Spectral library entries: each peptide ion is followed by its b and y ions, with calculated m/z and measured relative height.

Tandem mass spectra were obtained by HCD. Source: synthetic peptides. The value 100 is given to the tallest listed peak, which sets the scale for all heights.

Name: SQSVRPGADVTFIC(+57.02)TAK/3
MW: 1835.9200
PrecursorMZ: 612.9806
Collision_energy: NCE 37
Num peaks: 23
147.113 59 y1
216.098 70 b2
218.150 39 y2
303.130 9 b3
319.198 44 y3
370.194 6 y6^2
420.718 4 y7^2
479.228 80 y4
558.299 11 b5
592.312 59 y5
640.321 7 y12^2
718.372 9 y13^2
739.381 46 y6
767.906 7 y14^2
783.411 10 b8
811.422 65 y15^2
840.428 45 y7
898.438 100 b9
939.497 7 y8
997.506 9 b10
1054.524 6 y9
1182.582 4 y11
1279.635 7 y12

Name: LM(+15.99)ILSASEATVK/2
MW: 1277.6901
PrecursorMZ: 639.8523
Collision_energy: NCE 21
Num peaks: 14
147.113 18 y1
246.181 6 y2
261.127 100 b2
347.229 6 y3
374.211 68 b3
487.295 36 b4
574.327 10 b5
583.310 25 y11^2
634.341 43 y6
645.364 7 b6
705.378 29 y7
792.410 81 y8
905.494 54 y9
1018.578 85 y10

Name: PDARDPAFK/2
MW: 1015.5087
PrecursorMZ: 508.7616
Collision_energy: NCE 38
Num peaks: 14
147.113 100 y1
213.087 18 b2
278.130 24 b5^2
284.124 7 b3
294.181 69 y2
365.218 21 y3
402.722 21 y7^2
440.225 14 b4
462.271 67 y4
555.252 98 b5
723.342 65 b7
804.436 7 y7
870.410 18 b8
919.463 27 y8

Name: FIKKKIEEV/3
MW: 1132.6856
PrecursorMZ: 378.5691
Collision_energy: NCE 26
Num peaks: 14
118.086 35 y1
247.129 1 y2
261.160 12 b2
323.226 1 b5^2
373.226 5 y6^2
379.768 4 b6^2
437.274 10 y7^2
444.289 21 b7^2
493.816 15 y8^2
508.811 100 b8^2
517.350 1 b4
617.350 2 y5
645.445 2 b5
745.445 3 y6